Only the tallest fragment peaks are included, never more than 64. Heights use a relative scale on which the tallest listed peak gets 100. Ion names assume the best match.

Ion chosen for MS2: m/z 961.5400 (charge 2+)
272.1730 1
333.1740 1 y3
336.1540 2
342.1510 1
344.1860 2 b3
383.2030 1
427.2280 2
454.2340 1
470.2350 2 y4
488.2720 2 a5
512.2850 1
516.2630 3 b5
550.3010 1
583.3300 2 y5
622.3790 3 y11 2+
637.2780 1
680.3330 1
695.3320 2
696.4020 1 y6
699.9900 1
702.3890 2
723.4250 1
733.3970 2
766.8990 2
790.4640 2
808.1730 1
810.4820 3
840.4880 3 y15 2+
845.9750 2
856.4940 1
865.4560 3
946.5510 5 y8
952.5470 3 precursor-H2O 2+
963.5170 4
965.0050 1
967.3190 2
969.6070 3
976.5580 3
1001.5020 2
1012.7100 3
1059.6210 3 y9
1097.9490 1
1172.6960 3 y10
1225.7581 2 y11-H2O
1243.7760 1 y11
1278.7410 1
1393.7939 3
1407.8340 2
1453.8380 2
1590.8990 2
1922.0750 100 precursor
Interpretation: IETTAYALLHLLLHEGK
Assignment confidence: near certain, 99%
Mass error: -1.0 ppm
Matched intensity: 69%
Backbone bonds with an ion: 11 of 16
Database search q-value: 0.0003
Precursor neutral mass: 1921.065 Da

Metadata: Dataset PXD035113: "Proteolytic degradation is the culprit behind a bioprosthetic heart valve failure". The sample analysed here came from Homo sapiens. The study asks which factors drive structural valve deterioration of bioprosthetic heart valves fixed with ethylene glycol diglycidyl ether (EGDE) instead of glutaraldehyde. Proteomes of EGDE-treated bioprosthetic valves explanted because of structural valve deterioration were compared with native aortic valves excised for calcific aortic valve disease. Proteolysis: trypsin. Run on maXis.